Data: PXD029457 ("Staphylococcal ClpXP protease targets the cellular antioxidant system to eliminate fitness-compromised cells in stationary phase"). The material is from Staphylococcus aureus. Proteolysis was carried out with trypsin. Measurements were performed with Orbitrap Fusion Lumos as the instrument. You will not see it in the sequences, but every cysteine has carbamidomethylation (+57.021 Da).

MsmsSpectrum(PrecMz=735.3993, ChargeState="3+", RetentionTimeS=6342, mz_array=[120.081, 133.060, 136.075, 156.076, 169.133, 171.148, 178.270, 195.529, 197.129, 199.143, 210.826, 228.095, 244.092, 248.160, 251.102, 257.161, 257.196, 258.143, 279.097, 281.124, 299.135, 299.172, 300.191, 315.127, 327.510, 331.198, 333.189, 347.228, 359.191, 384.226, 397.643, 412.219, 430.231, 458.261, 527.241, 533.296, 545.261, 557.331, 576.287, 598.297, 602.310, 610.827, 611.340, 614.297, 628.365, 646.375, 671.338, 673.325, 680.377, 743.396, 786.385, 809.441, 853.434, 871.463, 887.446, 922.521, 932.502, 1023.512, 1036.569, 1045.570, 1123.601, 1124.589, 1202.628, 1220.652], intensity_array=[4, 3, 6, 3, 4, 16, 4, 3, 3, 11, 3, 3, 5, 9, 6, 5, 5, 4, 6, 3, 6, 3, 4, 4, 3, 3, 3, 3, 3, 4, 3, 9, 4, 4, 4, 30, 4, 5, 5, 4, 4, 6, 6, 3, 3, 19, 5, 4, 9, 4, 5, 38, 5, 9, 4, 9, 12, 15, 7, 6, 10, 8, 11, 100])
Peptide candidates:
#1 VVTSGLADQLPSNLYIGEVTK [high]
PTMs: none; Molecular formula: C98H162N24O33; Order taken from the database: S4-L6, G17-E18, T20-K21
Labelled peaks: 1220.65 [y11], 809.44 [y7], 533.30 [y5], 646.38 [y6], 171.15 [a2], 199.14 [b2], 1202.63 [y11-H2O], 1123.60 [y10], 871.46 [b9], 922.52 [y8], 412.22 [int(LPSN)], 248.16 [y2], 1036.57 [y9], 610.83 [y11^2], 299.14 [int(PSN)], 136.08 [imm(Y)], 853.43 [b9-H2O], 244.09 [int(DQ)], 557.33 [b6], 743.40 [b8], 258.14 [y5-H2O^2], 300.19 [b3], 458.26 [y4-H2O], 602.31 [y11-NH3^2], 628.37 [b7], 347.23 [y3], 281.12 [int(PSN-H2O)], 359.19 [int(TSGL)]